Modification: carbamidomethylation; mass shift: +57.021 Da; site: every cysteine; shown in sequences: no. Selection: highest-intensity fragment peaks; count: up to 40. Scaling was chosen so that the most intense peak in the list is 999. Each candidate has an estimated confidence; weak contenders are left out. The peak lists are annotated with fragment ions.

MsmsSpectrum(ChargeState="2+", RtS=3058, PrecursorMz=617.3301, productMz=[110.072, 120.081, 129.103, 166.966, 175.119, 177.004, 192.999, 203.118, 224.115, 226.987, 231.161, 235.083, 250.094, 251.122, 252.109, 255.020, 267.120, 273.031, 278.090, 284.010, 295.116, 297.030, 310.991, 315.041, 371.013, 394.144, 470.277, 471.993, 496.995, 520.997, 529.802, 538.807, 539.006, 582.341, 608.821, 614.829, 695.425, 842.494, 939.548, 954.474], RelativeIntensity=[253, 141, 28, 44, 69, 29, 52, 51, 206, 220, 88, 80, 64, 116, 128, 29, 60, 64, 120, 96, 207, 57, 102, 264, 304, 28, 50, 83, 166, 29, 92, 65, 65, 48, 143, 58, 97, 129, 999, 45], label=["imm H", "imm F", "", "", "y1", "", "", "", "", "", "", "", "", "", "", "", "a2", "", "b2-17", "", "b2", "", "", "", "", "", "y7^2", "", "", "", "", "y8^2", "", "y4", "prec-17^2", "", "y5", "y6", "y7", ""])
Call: (carb)-NHPFLFFIR
Est. probability: 99%
Alternative assignments: none in contention
Modified residues: carbamylation on the N-terminus
Mass error: +0.1 ppm
Share of listed intensity explained: 48%
Bonds covered: 6 of 8
Precursor neutral mass: 1232.646 Da

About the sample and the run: Organism: Homo sapiens. Fragmentation by HCD.